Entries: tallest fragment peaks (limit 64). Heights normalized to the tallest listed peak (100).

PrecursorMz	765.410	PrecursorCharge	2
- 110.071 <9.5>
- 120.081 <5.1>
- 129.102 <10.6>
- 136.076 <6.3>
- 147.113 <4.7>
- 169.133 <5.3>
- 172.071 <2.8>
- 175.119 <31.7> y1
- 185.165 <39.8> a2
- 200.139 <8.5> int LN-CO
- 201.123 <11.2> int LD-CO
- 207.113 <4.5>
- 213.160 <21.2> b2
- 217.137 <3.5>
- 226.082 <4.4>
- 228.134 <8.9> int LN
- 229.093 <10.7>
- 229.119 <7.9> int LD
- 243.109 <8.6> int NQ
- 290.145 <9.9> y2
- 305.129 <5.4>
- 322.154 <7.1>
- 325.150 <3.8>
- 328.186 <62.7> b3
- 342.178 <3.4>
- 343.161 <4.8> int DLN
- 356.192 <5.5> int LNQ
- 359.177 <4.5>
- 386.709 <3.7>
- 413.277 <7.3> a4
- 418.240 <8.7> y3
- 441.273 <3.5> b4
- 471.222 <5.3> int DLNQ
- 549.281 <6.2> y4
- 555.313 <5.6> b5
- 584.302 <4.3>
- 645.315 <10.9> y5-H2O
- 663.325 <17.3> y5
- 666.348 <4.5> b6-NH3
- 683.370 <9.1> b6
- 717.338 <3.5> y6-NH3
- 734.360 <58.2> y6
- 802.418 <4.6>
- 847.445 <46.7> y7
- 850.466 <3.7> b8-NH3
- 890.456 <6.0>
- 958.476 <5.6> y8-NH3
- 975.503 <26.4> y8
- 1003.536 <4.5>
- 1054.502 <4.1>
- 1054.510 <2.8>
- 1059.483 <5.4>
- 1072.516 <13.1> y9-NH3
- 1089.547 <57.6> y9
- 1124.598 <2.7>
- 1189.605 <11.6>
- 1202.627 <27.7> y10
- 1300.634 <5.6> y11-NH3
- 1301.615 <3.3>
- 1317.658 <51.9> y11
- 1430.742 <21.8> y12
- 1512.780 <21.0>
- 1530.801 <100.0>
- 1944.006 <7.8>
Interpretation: VLDLNQIANMKDR, 99%
Mods: none; Molecular formula: C64H112N20O21S; Share of listed intensity explained: 69%; Bonds covered: 12 of 12; From protein: 26S proteasome non-ATPase regulatory subunit 13 (NEMVEDRAFT_v1g79078, A7RF73); Residues: 340-352; Species: Nematostella vectensis; Precursor neutral mass: 1528.805 Da; Residues the ladder does not order: none

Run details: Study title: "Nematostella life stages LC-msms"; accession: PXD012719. The sample was obtained from Nematostella vectensis. For digestion, trypsin was used. Acquired on Q Exactive. Fragment peaks have been charge-reduced to 1+ wherever their charge could be determined.